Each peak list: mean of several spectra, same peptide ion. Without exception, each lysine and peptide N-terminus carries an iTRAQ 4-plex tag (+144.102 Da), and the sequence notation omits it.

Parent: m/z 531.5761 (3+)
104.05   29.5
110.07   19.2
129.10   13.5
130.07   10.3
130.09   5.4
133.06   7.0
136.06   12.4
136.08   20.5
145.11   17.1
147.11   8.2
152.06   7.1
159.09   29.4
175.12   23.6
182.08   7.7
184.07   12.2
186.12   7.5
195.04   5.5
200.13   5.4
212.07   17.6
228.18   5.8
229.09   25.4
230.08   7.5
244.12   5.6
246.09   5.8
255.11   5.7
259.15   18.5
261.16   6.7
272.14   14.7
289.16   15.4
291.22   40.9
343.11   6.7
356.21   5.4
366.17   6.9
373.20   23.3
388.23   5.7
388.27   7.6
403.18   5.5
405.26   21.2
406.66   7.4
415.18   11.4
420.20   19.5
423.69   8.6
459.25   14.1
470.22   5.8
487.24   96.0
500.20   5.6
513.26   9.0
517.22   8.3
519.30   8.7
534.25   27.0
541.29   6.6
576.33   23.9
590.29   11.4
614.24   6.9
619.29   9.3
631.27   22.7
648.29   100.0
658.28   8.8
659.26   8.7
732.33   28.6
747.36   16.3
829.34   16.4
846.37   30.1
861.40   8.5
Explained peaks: y1 +R = 175.12, y2 +N = 289.16, y3 +M = 420.20, y4 +N = 534.25, y5 +N = 648.29, y6 +V = 747.36, y7 +N = 861.40, b1 +N = 259.15, b2 +N = 373.20, b3 +N = 487.24, b5 +MN = 732.33, b6 +N = 846.37, y2-NH3 = 272.14, y3-NH3 = 403.18, y4-NH3 = 517.22, y5-NH3 = 631.27, b3-NH3 = 470.22, b6-NH3 = 829.34, a3 = 459.25, int. NN = 229.09, int. NM = 246.09, immonium M = 104.05, intact tag = 145.11
Proposed sequence: NNNMNNVNNMNR - 0.99
PTMs: only the fixed ones; Chemical formula: C57[13C]3H101N24[15N]O22S2; Stretches of unproven order: M4-N5

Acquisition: The sample is from Plasmodium falciparum. These are HCD spectra.